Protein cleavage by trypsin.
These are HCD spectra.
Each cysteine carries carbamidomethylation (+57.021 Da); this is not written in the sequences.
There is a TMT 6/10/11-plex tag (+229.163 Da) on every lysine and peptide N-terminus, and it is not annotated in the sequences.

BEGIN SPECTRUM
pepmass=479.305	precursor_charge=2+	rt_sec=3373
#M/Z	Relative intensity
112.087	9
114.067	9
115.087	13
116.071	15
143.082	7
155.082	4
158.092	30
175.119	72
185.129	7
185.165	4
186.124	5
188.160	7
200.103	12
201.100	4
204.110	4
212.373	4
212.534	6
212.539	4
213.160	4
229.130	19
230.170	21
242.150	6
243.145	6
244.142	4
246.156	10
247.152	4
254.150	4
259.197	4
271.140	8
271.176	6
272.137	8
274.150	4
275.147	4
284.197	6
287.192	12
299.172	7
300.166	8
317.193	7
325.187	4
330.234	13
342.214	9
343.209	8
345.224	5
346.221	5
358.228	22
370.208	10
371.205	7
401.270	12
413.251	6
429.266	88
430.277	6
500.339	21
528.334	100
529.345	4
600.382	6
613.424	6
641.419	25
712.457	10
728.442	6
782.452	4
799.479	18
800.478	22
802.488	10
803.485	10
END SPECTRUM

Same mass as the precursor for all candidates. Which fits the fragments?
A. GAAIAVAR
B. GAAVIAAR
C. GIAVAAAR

Result: B, GAAVIAAR. b and y ions matched in the spectrum: 9 for A, 12 for B and 6 for C.

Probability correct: 99%
Peak annotations:
imm R-NH3	112.09
int. AA-CO	115.09
int. AA	143.08
y1-NH3	158.09
y1	175.12
int. IA	185.13
int. VI-CO	185.17
int. VI	213.16
y2-NH3	229.13
intact tag	230.17
int. AAV	242.15
y2	246.16
a1	259.20
int. AVI	284.20
b1	287.19
y3-NH3	300.17
y3	317.19
a2	330.23
b2	358.23
a3	401.27
y4-NH3	413.25
b3	429.27
y4	430.28
a4	500.34
b4	528.33
y5	529.35
y6	600.38
a5	613.42
b5	641.42
b6	712.46